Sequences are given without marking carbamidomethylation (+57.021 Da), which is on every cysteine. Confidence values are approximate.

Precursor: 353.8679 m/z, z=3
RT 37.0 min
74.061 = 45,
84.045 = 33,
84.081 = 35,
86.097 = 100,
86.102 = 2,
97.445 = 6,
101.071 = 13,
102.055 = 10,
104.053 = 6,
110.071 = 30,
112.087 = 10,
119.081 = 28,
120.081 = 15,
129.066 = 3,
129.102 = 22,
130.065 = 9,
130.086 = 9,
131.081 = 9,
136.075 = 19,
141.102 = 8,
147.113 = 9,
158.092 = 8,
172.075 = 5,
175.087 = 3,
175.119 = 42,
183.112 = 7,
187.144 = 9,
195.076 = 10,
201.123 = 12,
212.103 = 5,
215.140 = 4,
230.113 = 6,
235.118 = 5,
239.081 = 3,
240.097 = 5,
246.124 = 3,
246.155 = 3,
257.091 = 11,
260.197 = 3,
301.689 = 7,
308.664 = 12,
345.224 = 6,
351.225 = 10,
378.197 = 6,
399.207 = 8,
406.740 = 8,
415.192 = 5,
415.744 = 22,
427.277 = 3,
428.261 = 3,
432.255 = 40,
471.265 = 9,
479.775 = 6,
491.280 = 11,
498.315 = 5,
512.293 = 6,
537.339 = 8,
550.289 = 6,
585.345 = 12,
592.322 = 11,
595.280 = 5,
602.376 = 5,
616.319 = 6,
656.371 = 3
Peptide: TQEVSALRR [99%]
Modifications: none | Precursor mass error: -1.3 ppm | Explained intensity: 46% | Taxon: Mus musculus | Measured neutral mass: 1058.582 Da | Residues the ladder does not order: S5-R8
Ion assignments: a1 74.061, imm E-H2O 84.045, imm L/I 86.097, imm Q 101.071, imm E 102.055, imm R-NH3 112.087, y1-NH3 158.092, y1 175.119, b2-H2O 212.103, b2 230.113, y5(2+) 301.689, y6(2+) 351.225, y7-H2O(2+) 406.740, y7(2+) 415.744, y3-NH3 427.277, int(SALR) 428.261, y8-NH3(2+) 471.265, y8(2+) 479.775, y4-NH3 498.315, y5-NH3 585.345, y5 602.376

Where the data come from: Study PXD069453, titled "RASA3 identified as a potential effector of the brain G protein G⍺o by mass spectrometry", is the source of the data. Sample origin: Mus musculus. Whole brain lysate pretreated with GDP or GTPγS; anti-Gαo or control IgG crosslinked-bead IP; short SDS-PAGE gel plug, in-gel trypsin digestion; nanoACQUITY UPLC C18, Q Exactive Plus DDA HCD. Recorded for this sample: material: whole brain lysate immunoprecipitate; treatment: anti-Gαo IP, GDP; dose: 100 µM nucleotide; extract: gel plug in-gel tryptic digest. enzyme=trypsin. Spectra were acquired by HCD fragmentation; the instrument was Q Exactive Plus.